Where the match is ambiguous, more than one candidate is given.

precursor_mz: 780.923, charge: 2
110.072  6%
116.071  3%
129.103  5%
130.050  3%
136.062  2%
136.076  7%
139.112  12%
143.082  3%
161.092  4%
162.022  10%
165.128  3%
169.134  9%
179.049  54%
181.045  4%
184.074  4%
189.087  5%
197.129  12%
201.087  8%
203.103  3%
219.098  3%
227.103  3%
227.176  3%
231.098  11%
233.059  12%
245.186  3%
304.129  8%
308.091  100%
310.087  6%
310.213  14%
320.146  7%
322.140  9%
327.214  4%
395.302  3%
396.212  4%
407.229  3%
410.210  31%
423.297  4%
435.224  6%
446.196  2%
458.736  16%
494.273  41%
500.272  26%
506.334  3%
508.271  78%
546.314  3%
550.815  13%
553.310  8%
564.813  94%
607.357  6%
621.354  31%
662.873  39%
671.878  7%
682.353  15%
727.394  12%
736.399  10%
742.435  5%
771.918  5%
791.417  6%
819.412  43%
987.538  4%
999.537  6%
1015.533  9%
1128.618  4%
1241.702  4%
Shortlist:
* RVAPEEHPVLLTEA | 99%
Mods: none | Bond coverage: 10 of 13 | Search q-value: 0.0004 | Neutral mass: 1559.831 Da
Ions assigned:
  219.098 y2+ +EA
  320.146 y3+ +T
  546.314 y5+ +LL
  742.435 y7+ +PV
  327.214 b3+ +RVA
  553.310 b5+ +PE
  682.353 b6+ +E
  819.412 b7+ +H
  410.210 b7++
  458.736 b8++ +P
  1015.533 b9+ +V
  508.271 b9++
  1128.618 b10+ +L
  564.813 b10++
  1241.702 b11+ +L
  621.354 b11++
  671.878 b12++ +T
  736.399 b13++ +E
  201.087 y2-H2O+
  662.873 b12-H2O++
  727.394 b13-H2O++
  791.417 a7+
  987.538 a9+
  771.918 parent-H2O++
  169.134 internal-PV-CO
  197.129 internal-PV
  203.103 internal-TE-CO
  227.103 internal-PE
  227.176 internal-LL
  231.098 internal-TE
  310.213 internal-PVL
  423.297 internal-PVLL
  110.072 imm(H)

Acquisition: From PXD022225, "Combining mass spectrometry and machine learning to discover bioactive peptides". Sample organism: Mus musculus. Sample preparation did not include digestion with a protease. Fragmentation method: HCD.